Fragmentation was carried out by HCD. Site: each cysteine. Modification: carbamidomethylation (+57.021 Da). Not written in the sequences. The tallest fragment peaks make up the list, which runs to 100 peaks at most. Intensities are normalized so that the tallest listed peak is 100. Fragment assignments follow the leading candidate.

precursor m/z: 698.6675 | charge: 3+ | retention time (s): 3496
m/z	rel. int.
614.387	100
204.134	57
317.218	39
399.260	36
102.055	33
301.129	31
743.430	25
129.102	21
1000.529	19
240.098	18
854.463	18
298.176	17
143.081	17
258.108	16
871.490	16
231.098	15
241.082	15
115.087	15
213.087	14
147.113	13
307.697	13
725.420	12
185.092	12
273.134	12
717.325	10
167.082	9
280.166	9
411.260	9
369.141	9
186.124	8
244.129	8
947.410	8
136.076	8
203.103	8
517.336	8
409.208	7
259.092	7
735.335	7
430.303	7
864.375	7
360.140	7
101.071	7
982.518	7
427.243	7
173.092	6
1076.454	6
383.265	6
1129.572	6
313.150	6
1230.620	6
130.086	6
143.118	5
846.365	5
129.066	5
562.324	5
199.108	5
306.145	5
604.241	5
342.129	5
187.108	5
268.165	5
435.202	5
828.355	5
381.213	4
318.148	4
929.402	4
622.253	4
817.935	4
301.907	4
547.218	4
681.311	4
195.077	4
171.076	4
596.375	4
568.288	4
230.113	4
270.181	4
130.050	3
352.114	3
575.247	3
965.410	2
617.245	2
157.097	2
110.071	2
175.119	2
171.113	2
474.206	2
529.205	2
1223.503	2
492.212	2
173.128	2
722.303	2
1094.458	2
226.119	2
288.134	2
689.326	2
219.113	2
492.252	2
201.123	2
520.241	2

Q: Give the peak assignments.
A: 147.113 (y1 +K), 204.134 (y2 +G), 317.218 (y3 +I), 430.303 (y4 +I), 517.336 (y5 +S), 614.387 (y6 +P), 307.697 (y6(2+)), 743.430 (y7 +E), 871.490 (y8 +Q), 1000.529 (y9 +E), 1129.572 (y10 +E), 1230.620 (y11 +T), 143.081 (b2 +AA), 244.129 (b3 +T), 622.253 (b7), 735.335 (b8 +L), 864.375 (b9 +E), 1094.458 (b11 +TE), 1223.503 (b12 +E), 129.102 (y1-18), 130.086 (y1-17), 186.124 (y2-18), 187.108 (y2-17), 596.375 (y6-18), 725.420 (y7-18), 854.463 (y8-17), 427.243 (y8-18(2+)), 982.518 (y9-18), 492.252 (y9-17(2+)), 226.119 (b3-18), 313.150 (b4-18), 547.218 (b6-18), 604.241 (b7-18), 717.325 (b8-18), 846.365 (b9-18), 947.410 (b10-18), 1076.454 (b11-18), 115.087 (a2), 143.118 (internal GL-28), 157.097 (internal PS-28), 167.082 (internal PS-18), 171.113 (internal GL), 173.092 (internal AT), 173.128 (internal SI-28), 185.092 (internal PS), 201.123 (internal SI), 203.103 (internal ET-28), 213.087 (internal ET-18), 230.113 (internal EQ-28), 231.098 (internal ET), 240.098 (internal EQ-18), 241.082 (internal EE-18), 258.108 (internal EQ), 259.092 (internal EE), 280.166 (internal PSI-18), 298.176 (internal PSI), 318.148 (internal M[Oxidation]GL), 342.129 (internal ETE-18), 360.140 (internal ETE), 411.260 (internal PSII), 101.071 (immonium Q), 102.055 (immonium E)

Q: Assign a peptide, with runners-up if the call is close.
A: AATSSM[Oxidation]GLETEEQEPSIIGK - secure

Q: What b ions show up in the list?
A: b2, b3, b7, b8, b9, b11 and b12.

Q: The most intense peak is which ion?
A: m/z 614.387 is y6: the last 6 residues (PSIIGK), charge 1+.

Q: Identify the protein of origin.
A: Protein-glutamine gamma-glutamyltransferase E (TGM3, Q08188), residues 467 to 486.